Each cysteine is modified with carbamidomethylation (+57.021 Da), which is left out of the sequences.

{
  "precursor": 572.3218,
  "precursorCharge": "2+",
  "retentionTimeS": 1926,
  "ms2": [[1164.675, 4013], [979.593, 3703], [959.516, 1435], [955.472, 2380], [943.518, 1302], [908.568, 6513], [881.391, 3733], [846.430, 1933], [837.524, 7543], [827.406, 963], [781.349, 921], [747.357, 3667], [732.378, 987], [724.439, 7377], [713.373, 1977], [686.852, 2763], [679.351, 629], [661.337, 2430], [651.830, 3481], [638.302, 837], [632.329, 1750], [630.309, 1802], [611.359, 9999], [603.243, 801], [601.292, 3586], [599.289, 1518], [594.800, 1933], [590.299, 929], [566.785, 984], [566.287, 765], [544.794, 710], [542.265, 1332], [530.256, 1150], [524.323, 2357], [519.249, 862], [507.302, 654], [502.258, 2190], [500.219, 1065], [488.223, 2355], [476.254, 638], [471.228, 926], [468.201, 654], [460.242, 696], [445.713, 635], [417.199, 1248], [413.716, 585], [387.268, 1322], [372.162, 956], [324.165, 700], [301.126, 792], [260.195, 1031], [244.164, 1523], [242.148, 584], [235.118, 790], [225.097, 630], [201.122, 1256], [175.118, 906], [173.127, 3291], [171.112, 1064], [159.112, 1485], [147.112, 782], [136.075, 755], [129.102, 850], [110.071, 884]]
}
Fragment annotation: y1 +R (175.118), y5 (519.249), y6 +L (632.329), y7 +D (747.357), y8 +V (846.430), y9 +L (959.516)
Proposed peptide: LALVDLAGSER
P(correct): 0.90
Mods: none
Formula: C49H86N14O17
Calculated monoisotopic mass: 1142.6295 Da
Intensity explained: 9%
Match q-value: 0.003
Neutral mass: 1142.629 Da

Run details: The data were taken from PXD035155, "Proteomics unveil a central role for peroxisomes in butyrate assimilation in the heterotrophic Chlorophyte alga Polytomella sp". Species sampled: Polytomella sp. SAG 198.80. Sample conditions: strain: SAG 198.80; material: cells; medium: HAP medium with acetate (1 gC/L); time: exponential growth phase. Proteolytic enzyme: trypsin. Note that the instrument was Q Exactive HF.